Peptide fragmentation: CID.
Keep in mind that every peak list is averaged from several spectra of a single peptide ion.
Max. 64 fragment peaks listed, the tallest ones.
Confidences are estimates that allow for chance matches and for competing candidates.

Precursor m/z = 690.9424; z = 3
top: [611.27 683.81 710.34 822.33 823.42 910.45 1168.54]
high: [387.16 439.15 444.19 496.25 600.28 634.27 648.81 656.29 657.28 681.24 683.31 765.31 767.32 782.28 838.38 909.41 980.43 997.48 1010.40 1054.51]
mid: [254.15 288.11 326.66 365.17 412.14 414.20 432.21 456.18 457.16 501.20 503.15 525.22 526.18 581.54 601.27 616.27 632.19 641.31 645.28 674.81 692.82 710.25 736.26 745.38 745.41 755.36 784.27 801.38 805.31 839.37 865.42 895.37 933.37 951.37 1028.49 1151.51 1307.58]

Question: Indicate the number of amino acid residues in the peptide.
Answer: Peptide length = 19 residues.

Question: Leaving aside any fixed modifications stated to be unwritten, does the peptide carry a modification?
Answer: Modified: yes (carbamidomethylation on C9).

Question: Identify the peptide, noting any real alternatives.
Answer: GAEWGVGDC(cam)STEGMSDQER, 99%

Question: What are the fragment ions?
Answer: 432.21 y3, 634.27 y5, 765.31 y6, 822.33 y7, 951.37 y8, 736.26 y13++, 444.19 b4, 501.20 b5, 600.28 b6, 657.28 b7, 414.20 y3-H2O, 616.27 y5-H2O, 805.31 y7-NH3, 933.37 y8-H2O, 601.27 b6 isotope

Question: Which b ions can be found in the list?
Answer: b4, b5, b6 and b7.

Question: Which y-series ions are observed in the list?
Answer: y3, y5, y6, y7, y8 and y13.

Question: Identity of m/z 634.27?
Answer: That's y5 at m/z 634.27, in other words the last 5 residues (SDQER), charge 1+.